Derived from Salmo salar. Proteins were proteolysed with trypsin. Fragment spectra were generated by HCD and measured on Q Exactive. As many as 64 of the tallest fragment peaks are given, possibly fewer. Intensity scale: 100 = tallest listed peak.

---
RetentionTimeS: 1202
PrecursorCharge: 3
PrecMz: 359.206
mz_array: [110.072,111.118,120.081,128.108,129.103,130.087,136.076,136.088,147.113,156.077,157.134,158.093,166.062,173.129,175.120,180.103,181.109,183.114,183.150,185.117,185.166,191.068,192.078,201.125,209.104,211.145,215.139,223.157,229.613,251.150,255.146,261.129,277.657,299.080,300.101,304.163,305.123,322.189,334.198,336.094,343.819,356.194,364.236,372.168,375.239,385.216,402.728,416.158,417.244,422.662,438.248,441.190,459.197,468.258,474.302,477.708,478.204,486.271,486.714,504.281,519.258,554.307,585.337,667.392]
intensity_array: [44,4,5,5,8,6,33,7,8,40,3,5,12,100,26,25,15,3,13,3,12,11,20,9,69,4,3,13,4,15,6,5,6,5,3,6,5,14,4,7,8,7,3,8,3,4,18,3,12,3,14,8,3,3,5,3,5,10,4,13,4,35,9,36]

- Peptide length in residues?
  It contains 9 residues.

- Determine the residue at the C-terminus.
  That is arginine (R).

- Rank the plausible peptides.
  {"SLAHIHLER": 0.99}

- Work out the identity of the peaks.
  y1	175.120
y2	304.163
y3	417.244
y4	554.307
y4++	277.657
y5	667.392
y5++	334.198
y6++	402.728
y7++	438.248
b2	201.125
y1-NH3	158.093
b2-H2O	183.114
a2	173.129
AH-CO internal	181.109
AH internal	209.104
HI-CO internal	223.157
HI internal	251.150
LAH internal	322.189
IHL internal	364.236
H immonium	110.072

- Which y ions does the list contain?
  y1, y2, y3, y4, y5, y6 and y7.

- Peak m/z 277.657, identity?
  What appears at m/z 277.657 is y4++, namely the last 4 residues (HLER), charge 2+.